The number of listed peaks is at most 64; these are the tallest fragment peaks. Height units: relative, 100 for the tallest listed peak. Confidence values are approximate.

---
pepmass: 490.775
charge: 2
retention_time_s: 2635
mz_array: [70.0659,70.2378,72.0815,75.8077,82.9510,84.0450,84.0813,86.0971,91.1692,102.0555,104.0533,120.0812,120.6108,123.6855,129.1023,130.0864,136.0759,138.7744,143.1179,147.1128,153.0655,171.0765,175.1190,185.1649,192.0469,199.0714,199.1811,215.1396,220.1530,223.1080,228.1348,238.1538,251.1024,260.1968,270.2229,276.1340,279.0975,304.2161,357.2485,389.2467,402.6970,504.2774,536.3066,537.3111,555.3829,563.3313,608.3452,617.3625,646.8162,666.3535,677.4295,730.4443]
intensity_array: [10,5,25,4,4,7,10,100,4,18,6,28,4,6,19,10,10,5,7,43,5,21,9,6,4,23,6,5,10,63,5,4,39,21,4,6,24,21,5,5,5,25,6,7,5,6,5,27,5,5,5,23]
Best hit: SYLIDITR (secure)
Elemental formula: C44H73N11O14; Calculated mass: 979.5338 Da; Bond coverage: 5 of 7; Precursor neutral mass: 979.535 Da; Residues whose order the peaks leave open: S1-Y2, I6-T7
Peak labels:
ion	m/z
immonium L/I	86.0971
immonium Y	136.0759
y1	175.1190
IT internal	215.1396
a2	223.1080
b2	251.1024
y3	389.2467
y4	504.2774
y5	617.3625
y6	730.4443

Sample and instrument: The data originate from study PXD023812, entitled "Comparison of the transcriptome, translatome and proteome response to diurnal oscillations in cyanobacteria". Source organism: Synechocystis sp. PCC 6803 substr. GT-I. Recorded for this sample: strain: PCC 6803 substrain GT-I; material: cells; medium: BG-11; setting: turbidostat photobioreactor, artificial day-night light regime, 7% CO2. Proteolysis was carried out with trypsin. Acquisition: HCD on Q Exactive HF.